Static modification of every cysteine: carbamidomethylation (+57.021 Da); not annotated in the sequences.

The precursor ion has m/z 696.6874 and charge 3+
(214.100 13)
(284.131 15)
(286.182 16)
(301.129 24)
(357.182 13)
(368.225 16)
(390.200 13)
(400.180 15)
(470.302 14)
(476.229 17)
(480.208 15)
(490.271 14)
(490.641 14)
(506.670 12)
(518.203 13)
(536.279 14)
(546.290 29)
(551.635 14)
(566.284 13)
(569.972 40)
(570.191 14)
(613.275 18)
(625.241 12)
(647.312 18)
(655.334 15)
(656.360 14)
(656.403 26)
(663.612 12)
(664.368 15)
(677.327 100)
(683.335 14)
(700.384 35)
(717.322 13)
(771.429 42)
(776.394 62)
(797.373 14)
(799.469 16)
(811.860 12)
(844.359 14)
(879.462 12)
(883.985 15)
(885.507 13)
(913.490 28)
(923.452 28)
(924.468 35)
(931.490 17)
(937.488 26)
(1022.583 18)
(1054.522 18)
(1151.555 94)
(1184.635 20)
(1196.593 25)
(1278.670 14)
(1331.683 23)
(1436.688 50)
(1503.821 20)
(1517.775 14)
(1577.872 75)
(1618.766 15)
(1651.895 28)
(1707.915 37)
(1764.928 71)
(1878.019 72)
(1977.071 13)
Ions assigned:
390.200: y3
400.180: internal GVNE
470.302: b5
546.290: y5
677.327: y6
776.394: y7
923.452: y8
937.488: b10
1054.522: y9
1151.555: y10
1618.766: y15
Candidate sequences: {"VVVTAPSPDAPMFVMGVNEK": 0.90}
Mods: none
Elemental formula: C93H150N22O28S2
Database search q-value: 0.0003
Protein: Glyceraldehyde-3-phosphate dehydrogenase, testis-specific (Gapdhs, Q64467)
Species: Mus musculus

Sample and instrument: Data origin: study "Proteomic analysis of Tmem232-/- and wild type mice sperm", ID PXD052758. The sample under study is from Mus musculus. The study asks how loss of the transmembrane protein TMEM232 causes immotile, malformed sperm and male infertility in mice. Sperm from caudal epididymides of three Tmem232 knockout and three wild-type adult mice were compared by TMT-labelled quantitative proteomics. Sperm lysed in 8 M urea with protease inhibitors, sonicated, BCA-quantified, trypsin-digested, TMT-labelled; UPLC coupled to timsTOF Pro; MaxQuant search against UniProt mouse. The sample: material: sperm from caudal epididymis; time: 8 weeks old; multiplexed genotypes: Tmem232 knockout and wild type. Digestion protease: trypsin. MS used: timsTOF Pro. The peak lists were processed by MaxQuant, which moves fragments of known charge to their 1+ m/z.